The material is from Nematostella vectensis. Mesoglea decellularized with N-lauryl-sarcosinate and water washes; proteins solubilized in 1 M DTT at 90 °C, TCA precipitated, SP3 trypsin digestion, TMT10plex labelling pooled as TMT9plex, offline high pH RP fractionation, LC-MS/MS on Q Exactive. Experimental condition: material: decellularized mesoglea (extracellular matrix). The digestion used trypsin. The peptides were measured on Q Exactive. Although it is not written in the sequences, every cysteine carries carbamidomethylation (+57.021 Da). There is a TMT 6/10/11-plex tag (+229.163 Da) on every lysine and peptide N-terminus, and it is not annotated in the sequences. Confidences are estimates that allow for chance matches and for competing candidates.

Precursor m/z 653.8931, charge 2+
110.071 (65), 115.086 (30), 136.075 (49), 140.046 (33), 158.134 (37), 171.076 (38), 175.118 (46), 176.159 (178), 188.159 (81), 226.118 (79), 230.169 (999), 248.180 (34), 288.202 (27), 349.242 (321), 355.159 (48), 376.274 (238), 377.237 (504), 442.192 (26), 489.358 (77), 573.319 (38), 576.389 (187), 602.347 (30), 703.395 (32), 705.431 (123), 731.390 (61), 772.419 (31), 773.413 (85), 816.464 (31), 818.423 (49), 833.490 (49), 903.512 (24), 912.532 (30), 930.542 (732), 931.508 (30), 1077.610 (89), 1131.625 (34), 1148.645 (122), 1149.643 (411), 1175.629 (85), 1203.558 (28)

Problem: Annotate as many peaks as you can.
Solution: [(376.274, "y1"), (489.358, "y2"), (576.389, "y3"), (705.431, "y4"), (833.490, "y5"), (930.542, "y6"), (377.237, "b1"), (602.347, "b3"), (731.390, "b4"), (818.423, "b5"), (931.508, "b6"), (816.464, "y5-NH3"), (912.532, "y6-H2O"), (349.242, "a1"), (703.395, "a4"), (903.512, "a6"), (226.118, "int(PQ)"), (355.159, "int(PQE)"), (442.192, "int(PQES)"), (230.169, "tag ion")]

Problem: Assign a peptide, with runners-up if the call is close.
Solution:
* FPQESLK, 99%